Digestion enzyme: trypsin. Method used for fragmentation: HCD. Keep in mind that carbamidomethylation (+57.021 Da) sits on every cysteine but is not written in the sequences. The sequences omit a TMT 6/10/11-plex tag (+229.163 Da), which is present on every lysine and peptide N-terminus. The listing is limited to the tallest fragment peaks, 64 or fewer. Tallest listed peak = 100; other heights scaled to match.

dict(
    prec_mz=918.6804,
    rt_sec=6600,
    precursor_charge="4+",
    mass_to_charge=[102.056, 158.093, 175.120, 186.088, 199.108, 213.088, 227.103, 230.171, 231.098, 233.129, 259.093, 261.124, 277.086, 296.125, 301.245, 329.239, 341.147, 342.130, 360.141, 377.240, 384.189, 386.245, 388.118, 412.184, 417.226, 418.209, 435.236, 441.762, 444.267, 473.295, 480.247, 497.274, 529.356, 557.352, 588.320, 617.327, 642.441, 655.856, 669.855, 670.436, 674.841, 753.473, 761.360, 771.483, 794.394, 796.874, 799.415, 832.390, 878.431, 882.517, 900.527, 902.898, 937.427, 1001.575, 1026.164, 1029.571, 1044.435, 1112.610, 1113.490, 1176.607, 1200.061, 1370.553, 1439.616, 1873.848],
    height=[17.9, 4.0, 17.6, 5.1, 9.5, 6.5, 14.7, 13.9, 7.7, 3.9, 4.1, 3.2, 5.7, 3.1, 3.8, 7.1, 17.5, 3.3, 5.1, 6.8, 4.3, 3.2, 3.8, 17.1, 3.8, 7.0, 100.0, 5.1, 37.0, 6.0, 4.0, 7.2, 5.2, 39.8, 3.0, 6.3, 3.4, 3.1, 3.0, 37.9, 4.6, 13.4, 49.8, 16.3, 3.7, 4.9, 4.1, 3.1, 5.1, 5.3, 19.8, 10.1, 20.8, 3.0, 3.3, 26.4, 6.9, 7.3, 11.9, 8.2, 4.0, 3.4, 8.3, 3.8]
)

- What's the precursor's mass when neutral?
  The neutral mass is 3670.692 Da, from (m/z − 1.00728) × 4.

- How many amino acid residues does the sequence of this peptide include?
  It has 27 residues.

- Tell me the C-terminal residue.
  Arginine, written R.

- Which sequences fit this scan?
  * VDIITEEM[+15.9949]PENALPS[+79.9663]DEDDKDPNDPYR | near certain

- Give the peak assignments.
  102.06 -> imm(E), 158.09 -> y1-NH3+, 175.12 -> y1+, 186.09 -> int(NA), 199.11 -> int(PE-CO), 213.09 -> int(DP), 227.10 -> int(PE), 230.17 -> intact tag, 231.10 -> int(TE), 233.13 -> int(PY-CO), 259.09 -> int(EE), 261.12 -> int(PY), 277.09 -> int(EM[+15.9949]), 301.25 -> a1+, 329.24 -> b1+, 341.15 -> int(PEN), 342.13 -> int(TEE-H2O), 360.14 -> int(TEE), 412.18 -> int(PENA), 417.23 -> y3-H2O+, 418.21 -> y3-NH3+, 435.24 -> y3+, 444.27 -> b2+, 473.30 -> int(DK), 529.36 -> a3+, 557.35 -> b3+, 588.32 -> int(DDK), 617.33 -> y8++, 642.44 -> a4+, 670.44 -> b4+, 674.84 -> y9++, 753.47 -> b5-H2O+, 761.36 -> y6+, 771.48 -> b5+, 796.87 -> y11++, 882.52 -> b6-H2O+, 900.53 -> b6+, 937.43 -> y14-H3PO4++, 1001.58 -> a7+, 1029.57 -> b7+, 1112.61 -> b8-CH4SO+, 1176.61 -> b8+, 1873.85 -> y14-H3PO4+

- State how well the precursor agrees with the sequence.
  The calculated m/z comes out at 918.6733, for an error of +7.8 ppm.

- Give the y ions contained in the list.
  y1, y3, y6, y8, y9 and y11.

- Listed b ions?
  b1, b2, b3, b4, b5, b6, b7 and b8.